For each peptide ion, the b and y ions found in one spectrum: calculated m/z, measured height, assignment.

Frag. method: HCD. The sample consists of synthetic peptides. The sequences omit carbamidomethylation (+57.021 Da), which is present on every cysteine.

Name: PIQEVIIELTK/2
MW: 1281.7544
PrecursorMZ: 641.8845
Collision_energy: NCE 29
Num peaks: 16
147.113 23 y1+
211.144 48 b2+
248.160 18 y2+
339.203 31 b3+
361.245 5 y3+
468.245 15 b4+
490.287 7 y4+
567.314 15 b5+
603.371 15 y5+
680.398 8 b6+
716.455 27 y6+
815.524 24 y7+
922.524 6 b8+
944.566 50 y8+
1072.625 100 y9+
1185.709 15 y10+

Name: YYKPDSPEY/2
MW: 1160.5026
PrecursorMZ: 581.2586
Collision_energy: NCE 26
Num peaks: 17
182.081 95 y1+
311.124 5 y2+
327.134 27 b2+
377.674 1 b6++
408.177 40 y3+
426.200 24 b7++
455.229 7 b3+
490.722 38 b8++
495.209 8 y4+
552.282 2 b4+
667.309 9 b5+
707.288 31 y6+
754.341 52 b6+
835.383 92 y7+
851.393 7 b7+
980.436 100 b8+
998.447 29 y8+

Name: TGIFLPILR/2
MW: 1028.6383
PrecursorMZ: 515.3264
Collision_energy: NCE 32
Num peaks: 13
159.076 10 b2+
175.119 6 y1+
249.674 4 y4++
272.160 20 b3+
288.203 1 y2+
401.287 1 y3+
419.229 8 b4+
498.340 74 y4+
532.313 1 b5+
611.424 37 y5+
758.492 100 y6+
871.576 7 y7+
928.598 5 y8+